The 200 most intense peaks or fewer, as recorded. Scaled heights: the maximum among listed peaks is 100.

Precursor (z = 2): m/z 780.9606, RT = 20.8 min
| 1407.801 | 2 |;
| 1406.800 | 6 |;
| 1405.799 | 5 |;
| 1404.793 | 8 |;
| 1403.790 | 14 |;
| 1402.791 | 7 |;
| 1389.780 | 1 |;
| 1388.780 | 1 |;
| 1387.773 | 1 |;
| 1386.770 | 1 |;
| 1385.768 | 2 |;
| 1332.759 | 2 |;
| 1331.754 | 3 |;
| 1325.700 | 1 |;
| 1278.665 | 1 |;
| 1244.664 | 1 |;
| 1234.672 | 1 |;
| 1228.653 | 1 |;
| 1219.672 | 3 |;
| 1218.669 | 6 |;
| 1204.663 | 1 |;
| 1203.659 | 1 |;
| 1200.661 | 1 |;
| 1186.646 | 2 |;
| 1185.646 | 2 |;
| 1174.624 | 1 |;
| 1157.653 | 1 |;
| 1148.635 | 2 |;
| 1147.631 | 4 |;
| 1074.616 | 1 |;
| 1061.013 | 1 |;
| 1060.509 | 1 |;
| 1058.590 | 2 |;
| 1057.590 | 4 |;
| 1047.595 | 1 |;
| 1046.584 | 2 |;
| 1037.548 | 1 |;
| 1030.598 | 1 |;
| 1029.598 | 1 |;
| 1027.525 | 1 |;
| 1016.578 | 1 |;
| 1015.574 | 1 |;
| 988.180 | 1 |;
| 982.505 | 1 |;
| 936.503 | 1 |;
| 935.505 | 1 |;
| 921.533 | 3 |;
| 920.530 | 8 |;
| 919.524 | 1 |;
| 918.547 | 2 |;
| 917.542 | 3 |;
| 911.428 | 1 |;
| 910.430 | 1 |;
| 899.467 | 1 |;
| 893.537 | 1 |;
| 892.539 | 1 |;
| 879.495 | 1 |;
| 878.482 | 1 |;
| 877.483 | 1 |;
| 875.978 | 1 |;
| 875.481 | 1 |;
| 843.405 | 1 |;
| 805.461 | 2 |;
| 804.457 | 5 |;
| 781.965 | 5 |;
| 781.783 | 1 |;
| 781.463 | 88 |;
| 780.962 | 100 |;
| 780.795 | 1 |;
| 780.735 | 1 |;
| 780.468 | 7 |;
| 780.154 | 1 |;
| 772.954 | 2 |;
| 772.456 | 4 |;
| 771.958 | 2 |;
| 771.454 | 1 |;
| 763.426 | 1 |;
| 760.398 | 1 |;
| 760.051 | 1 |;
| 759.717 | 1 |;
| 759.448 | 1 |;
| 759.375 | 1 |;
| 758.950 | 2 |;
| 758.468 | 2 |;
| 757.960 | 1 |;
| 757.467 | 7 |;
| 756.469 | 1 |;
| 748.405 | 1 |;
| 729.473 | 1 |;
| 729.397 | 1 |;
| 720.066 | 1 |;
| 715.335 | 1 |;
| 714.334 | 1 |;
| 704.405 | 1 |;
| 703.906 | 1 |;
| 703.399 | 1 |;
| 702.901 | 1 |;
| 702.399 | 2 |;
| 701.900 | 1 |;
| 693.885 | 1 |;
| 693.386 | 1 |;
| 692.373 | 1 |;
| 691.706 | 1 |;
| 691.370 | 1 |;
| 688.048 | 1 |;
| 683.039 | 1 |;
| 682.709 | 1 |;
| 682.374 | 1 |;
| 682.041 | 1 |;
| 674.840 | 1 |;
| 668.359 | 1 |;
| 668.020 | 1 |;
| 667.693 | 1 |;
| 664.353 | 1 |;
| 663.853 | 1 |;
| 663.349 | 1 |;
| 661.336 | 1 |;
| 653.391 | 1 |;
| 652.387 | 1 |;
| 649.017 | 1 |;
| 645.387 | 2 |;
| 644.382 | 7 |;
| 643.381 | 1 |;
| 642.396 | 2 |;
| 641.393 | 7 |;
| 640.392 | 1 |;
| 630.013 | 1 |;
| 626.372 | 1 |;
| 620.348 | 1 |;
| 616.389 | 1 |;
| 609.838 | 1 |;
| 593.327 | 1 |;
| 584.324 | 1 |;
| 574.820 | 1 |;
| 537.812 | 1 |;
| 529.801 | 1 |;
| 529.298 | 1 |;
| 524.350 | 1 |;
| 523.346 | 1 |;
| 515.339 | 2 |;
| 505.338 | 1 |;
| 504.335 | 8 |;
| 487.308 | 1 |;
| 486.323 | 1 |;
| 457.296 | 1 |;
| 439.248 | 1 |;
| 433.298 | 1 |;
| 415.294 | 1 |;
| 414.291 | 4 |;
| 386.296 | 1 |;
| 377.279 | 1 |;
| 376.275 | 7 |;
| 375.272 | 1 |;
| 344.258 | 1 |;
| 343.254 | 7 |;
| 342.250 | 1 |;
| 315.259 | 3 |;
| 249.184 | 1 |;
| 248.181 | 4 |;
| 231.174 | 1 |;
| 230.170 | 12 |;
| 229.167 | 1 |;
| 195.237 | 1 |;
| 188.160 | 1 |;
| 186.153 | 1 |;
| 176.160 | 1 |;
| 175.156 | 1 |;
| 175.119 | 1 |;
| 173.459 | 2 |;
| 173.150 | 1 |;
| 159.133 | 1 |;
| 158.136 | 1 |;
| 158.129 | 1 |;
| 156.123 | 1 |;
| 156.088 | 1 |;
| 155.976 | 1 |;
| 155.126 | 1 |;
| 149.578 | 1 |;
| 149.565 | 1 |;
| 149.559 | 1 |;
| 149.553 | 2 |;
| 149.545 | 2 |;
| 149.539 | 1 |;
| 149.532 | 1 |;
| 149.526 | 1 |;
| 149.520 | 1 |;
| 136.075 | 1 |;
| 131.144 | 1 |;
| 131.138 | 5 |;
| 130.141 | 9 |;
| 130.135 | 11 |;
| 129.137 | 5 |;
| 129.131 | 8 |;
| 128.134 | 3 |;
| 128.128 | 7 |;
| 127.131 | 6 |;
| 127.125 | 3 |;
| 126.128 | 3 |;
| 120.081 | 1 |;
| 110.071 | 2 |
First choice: [+229.1629]-LATELYHQK[+229.1629]
ID confidence: firm
Molecular formula: C66[13C]8H119N15[15N]2O19
Bonds covered: 8 of 8
Protein match: Glutamine--fructose-6-phosphate aminotransferase [isomerizing] 1 (GFPT1, Q06210)
Precursor neutral mass: 1559.907 Da
Residues the ladder does not order: none
Fragment ions:
110.071 → immonium H
126.128 → reporter ion
127.125 → reporter ion
127.131 → reporter ion
128.128 → reporter ion
128.134 → reporter ion
129.131 → reporter ion
129.137 → reporter ion
130.135 → reporter ion
130.141 → reporter ion
131.138 → reporter ion
131.144 → reporter ion
136.075 → immonium Y
230.170 → whole tag
231.174 → whole tag M+1
315.259 → a1
343.254 → b1
344.258 → b1 M+1
376.275 → y1
377.279 → y1 M+1
386.296 → a2
414.291 → b2
415.294 → b2 M+1
486.323 → y2-H2O
487.308 → y2-NH3
504.335 → y2
505.338 → y2 M+1
515.339 → b3
529.298 → b7++
584.324 → b8-H2O++
593.327 → b8++
609.838 → y8++
616.389 → a4
626.372 → b4-H2O
641.393 → y3
642.396 → y3 M+1
644.382 → b4
645.387 → b4 M+1
729.473 → a5
757.467 → b5
758.468 → b5 M+1
771.958 → parent-H2O++
772.456 → parent-NH3++
772.954 → parent-NH3++ M+1
780.962 → parent++
781.463 → parent++ M+1
781.965 → parent++ M+2
804.457 → y4
805.461 → y4 M+1
892.539 → a6
893.537 → a6 M+1
917.542 → y5
918.547 → y5 M+1
920.530 → b6
921.533 → b6 M+1
1029.598 → a7
1030.598 → a7 M+1
1046.584 → y6
1047.595 → y6 M+1
1057.590 → b7
1058.590 → b7 M+1
1147.631 → y7
1148.635 → y7 M+1
1157.653 → a8
1185.646 → b8
1186.646 → b8 M+1
1200.661 → y8-H2O
1218.669 → y8
1219.672 → y8 M+1

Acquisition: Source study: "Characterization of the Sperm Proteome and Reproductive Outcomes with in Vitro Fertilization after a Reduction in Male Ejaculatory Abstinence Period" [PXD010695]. Sample origin: Homo sapiens. Sample details: material: sperm from semen; clinical group: normal. Proteolytic enzyme: trypsin. The instrument in this experiment was Orbitrap Fusion; ions were fragmented by HCD.